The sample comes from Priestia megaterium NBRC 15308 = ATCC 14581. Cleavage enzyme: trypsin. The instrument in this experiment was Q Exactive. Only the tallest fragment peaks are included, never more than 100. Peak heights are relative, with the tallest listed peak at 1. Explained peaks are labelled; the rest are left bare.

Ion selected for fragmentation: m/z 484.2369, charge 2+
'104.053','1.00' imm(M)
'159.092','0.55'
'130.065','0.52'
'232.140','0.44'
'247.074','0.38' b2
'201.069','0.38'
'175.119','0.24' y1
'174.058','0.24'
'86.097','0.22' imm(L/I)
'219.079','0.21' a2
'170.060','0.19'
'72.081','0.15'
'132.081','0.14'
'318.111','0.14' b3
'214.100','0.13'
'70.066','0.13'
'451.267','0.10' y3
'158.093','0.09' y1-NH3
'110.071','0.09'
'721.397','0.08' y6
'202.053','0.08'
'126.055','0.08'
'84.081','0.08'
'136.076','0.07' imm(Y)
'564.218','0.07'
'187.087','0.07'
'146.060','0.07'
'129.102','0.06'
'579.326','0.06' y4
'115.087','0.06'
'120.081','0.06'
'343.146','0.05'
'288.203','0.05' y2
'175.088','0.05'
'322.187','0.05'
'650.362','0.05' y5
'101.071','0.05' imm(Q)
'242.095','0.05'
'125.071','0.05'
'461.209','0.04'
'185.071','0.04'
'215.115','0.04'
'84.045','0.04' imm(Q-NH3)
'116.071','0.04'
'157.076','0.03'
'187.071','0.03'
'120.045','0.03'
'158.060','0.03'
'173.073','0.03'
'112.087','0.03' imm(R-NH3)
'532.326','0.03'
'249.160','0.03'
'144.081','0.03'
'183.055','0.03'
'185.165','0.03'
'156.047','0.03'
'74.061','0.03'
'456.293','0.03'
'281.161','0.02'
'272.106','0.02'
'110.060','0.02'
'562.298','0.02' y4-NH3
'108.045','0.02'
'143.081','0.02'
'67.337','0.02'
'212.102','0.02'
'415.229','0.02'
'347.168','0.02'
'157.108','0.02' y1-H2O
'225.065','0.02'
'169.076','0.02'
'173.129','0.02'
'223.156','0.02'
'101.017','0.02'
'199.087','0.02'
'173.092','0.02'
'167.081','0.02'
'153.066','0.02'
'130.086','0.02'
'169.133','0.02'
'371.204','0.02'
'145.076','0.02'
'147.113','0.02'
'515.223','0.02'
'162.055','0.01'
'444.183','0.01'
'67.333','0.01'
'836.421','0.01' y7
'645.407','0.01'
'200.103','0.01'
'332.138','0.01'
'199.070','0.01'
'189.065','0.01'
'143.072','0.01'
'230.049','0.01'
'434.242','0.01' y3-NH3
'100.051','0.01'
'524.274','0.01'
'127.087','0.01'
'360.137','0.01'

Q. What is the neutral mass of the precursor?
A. 966.459 Da; that is (m/z − 1.00728) times 2.

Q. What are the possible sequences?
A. MDAAQYLR
How sure: high

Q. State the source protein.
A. Methionyl-tRNA formyltransferase (fmt, A0A0B6AI95), residues 290 to 297.

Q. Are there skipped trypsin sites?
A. No missed sites.

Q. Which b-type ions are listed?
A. b2 and b3.